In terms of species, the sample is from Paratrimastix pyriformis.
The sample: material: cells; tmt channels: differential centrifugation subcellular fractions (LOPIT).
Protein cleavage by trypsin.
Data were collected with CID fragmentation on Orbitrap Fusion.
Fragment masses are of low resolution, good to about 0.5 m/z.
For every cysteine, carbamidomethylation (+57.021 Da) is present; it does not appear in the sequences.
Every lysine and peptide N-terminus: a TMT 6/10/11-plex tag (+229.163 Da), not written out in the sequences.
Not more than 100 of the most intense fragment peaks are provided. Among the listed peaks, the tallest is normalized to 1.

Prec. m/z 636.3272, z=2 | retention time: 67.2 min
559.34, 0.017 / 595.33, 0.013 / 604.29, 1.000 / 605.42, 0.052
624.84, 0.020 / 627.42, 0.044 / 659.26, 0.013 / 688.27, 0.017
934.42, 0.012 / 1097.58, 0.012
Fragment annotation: b3 at 559.34, precursor-H2O++ at 627.42, b4 at 688.27, b6 at 934.42, b7 at 1097.58
ID: SLEEM[Oxidation]VYR - 90%
Elemental formula: C52[13C]4H91N12[15N]O18S; Monoisotopic mass: 1270.6430 Da; Error: -2.5 ppm; Matched intensity: 8%; Source protein: Narbonolide/10-deoxymethynolide synthase PikA1 (PAPYR_8948, A0ABQ8U9J5); Residues: 4077-4084; Protein's organism: Paratrimastix pyriformis; Precursor neutral mass: 1270.640 Da